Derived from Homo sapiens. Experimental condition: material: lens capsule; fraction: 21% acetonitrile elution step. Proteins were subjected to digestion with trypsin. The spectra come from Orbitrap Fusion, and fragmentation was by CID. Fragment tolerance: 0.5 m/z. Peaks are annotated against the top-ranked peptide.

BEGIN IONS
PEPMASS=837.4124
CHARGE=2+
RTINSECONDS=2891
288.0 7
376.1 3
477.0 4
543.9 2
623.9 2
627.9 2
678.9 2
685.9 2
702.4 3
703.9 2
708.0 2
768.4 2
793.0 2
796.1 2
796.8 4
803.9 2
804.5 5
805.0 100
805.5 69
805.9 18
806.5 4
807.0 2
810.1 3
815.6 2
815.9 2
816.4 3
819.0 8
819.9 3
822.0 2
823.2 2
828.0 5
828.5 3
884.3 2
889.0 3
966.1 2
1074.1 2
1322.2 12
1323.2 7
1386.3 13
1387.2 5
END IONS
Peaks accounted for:
m/z 288.0: y2
m/z 708.0: y6
m/z 543.9: b4
m/z 703.9: b5
m/z 966.1: b7
m/z 1386.3: b11
m/z 685.9: b5-H2O
Proposed peptides: {"[+229.1629]-GSAVC[+57.0215]VYSM[+15.9949]ADIR": "90%"}
Mods: a TMT 6/10/11-plex tag on the N-terminus, carbamidomethylation on C5 and oxidation on M9; Chemical formula: C67[13C]4H117N18[15N]O23S2; Precursor mass error: -0.8 ppm; Matched intensity: 10%; Bond coverage: 4 of 12; Precursor neutral mass: 1672.810 Da